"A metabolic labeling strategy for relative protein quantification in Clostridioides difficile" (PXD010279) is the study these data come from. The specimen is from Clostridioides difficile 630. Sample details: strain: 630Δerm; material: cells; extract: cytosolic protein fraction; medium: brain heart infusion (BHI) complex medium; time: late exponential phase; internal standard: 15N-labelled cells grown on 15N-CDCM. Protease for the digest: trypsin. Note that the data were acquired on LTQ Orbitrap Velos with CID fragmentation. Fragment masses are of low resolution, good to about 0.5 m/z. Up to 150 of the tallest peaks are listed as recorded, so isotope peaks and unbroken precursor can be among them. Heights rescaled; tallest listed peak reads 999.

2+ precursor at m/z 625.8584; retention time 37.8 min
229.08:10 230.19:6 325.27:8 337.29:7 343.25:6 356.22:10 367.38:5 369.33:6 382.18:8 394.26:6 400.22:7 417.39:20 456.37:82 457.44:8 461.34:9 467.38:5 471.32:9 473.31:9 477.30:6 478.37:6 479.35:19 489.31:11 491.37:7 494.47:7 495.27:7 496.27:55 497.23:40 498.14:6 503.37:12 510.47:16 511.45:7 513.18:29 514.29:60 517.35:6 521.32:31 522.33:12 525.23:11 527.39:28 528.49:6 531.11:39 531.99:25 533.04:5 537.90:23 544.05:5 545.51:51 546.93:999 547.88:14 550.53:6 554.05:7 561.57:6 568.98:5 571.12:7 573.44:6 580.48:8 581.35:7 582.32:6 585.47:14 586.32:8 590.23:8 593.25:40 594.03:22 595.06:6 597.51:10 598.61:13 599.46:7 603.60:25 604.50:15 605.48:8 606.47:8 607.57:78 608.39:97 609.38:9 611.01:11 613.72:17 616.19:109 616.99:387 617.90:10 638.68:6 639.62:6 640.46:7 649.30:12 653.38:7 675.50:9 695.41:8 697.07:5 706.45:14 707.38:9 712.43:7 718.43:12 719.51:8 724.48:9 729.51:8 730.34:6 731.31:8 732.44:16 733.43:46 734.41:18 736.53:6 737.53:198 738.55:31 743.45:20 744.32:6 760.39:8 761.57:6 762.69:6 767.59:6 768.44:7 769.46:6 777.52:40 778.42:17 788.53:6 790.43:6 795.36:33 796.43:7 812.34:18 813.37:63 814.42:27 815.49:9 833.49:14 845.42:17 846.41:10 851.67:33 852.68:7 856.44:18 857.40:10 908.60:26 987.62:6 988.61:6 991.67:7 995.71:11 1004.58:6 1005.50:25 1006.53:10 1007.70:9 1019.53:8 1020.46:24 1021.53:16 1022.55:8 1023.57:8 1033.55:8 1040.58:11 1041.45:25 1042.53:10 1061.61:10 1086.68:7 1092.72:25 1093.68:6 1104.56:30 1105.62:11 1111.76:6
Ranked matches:
- GTPSGNPIAPVIK: high, 99%
PTMs: none; Formula: C56H95N15O17; Monoisotopic mass: 1249.7030 Da; Error: -0.6 ppm; Explained intensity: 55%; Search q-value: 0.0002; Observed mass: 1249.702 Da; Order not fixed by the main ion series: G1-T2, P3-S4, P7-I8, P10-I12
Assignments:
456.37	y4
527.39	y5
737.53	y7
851.67	y8
908.60	y9
1092.72	y11
546.93	y11 2+
514.29	b6
795.36	b9
1104.56	b12
537.90	y11-H2O 2+
496.27	b6-H2O
593.25	b7-H2O
777.52	b9-H2O
616.99	prec-H2O 2+
457.44	y4 isotope
528.49	y5 isotope
738.55	y7 isotope
796.43	b9 isotope
852.68	y8 isotope
1093.68	y11 isotope
1105.62	b12 isotope